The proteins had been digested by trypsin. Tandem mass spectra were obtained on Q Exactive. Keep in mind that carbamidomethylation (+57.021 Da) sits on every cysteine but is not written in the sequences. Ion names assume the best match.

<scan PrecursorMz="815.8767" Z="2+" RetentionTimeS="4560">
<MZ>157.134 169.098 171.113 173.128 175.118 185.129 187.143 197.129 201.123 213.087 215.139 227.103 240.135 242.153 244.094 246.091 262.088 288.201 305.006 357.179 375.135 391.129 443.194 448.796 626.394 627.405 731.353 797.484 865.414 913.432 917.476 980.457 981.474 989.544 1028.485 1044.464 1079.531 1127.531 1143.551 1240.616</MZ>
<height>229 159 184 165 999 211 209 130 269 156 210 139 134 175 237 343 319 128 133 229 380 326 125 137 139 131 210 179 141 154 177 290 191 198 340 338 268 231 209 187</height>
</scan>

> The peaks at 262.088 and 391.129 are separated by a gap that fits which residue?
The gap amounts to 129.041; the matching residue is glutamate (E) at residue mass 129.043.

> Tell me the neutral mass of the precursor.
The value is 1629.739 Da, the product of (m/z − 1.00728) and 2.

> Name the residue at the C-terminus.
R, arginine.

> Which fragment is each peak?
175.118 is y1; 288.201 is y2; 913.432 is y7; 1028.485 is y8; 1127.531 is y9; 1240.616 is y10; 262.088 is b2; 391.129 is b3

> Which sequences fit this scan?
M[Oxidation]NELVDTTEMYLR (98%)

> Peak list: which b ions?
b2 and b3.

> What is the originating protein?
Iron-dependent repressor IdeR (ideR, P9WMH1), residues 1 to 13.

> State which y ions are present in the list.
y1, y2, y7, y8, y9 and y10.